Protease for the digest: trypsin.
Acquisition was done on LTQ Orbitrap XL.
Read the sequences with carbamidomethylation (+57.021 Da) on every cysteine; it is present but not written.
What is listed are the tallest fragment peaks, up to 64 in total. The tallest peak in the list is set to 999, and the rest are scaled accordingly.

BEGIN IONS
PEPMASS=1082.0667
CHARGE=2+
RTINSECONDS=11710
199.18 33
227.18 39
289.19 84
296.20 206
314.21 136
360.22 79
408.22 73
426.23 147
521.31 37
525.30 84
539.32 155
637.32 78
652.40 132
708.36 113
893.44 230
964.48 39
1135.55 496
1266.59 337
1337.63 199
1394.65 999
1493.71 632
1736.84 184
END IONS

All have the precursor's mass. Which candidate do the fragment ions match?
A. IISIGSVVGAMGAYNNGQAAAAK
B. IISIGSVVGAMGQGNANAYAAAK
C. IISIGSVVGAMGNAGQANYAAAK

Choice C, IISIGSVVGAMGNAGQANYAAAK. b and y ions with a match: 10 for A, 12 for B and 14 for C.

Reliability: 99%
Fragment ions:
y3 289.19
y4 360.22
y6 637.32
y7 708.36
y9 893.44
y10 964.48
y12 1135.55
y13 1266.59
y14 1337.63
y15 1394.65
y16 1493.71
y19 1736.84
b2 227.18
b3 314.21
b3-H2O 296.20
b7-H2O 652.40
a2 199.18